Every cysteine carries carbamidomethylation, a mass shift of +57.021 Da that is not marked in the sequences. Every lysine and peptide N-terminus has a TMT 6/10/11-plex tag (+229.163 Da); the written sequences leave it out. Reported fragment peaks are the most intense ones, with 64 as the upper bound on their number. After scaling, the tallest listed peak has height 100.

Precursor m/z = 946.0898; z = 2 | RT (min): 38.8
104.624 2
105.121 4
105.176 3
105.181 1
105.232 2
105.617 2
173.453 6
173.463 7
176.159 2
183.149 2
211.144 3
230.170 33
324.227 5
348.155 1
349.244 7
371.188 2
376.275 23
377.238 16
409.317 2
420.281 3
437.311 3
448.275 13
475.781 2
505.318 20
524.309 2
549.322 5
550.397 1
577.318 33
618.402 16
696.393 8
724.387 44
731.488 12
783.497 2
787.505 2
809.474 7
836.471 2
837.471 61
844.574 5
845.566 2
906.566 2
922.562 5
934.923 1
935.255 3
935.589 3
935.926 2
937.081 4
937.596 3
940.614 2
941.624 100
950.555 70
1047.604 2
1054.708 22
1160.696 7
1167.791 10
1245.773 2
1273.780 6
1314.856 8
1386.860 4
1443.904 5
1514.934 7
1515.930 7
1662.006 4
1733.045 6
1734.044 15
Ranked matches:
1) FAEFLLPLLIEK, confident
Modifications: only the fixed ones
Elemental formula: C88[13C]8H153N15[15N]2O21
Calculated mass: 1890.1636 Da
Explained intensity: 87%
Bonds covered: 11 of 11
From protein: MMS19 nucleotide excision repair protein homolog (MMS19, Q96T76)
Position in protein: 255-266
Species: Homo sapiens
Neutral mass: 1890.165 Da
Order not shown by the fragments: none
Interpreted peaks: 183.149 int LP-CO | 211.144 int LP | 230.170 cleaved tag | 324.227 int LLP | 348.155 int AEF | 349.244 a1 | 376.275 y1 | 377.238 b1 | 420.281 a2 | 437.311 int LLPL | 448.275 b2 | 505.318 y2 | 549.322 a3 | 577.318 b3 | 618.402 y3 | 696.393 a4 | 724.387 b4 | 731.488 y4 | 809.474 a5 | 837.471 b5 | 844.574 y5 | 922.562 a6 | 937.081 precursor-H2O^2+ | 941.624 y6 | 950.555 b6 | 1047.604 b7 | 1054.708 y7 | 1160.696 b8 | 1167.791 y8 | 1245.773 a9 | 1273.780 b9 | 1314.856 y9 | 1386.860 b10 | 1443.904 y10 | 1514.934 y11 | 1515.930 y11 isotope

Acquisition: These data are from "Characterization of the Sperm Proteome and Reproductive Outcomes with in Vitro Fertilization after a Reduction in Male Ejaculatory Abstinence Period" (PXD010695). The sample was sourced from Homo sapiens. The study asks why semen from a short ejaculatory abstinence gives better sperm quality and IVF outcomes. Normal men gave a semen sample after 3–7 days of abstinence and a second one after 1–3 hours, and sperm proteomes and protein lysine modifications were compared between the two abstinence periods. Experimental condition: material: sperm from semen; clinical group: normal. Proteins were proteolysed with trypsin. MS2 spectra: HCD, acquired on Orbitrap Fusion.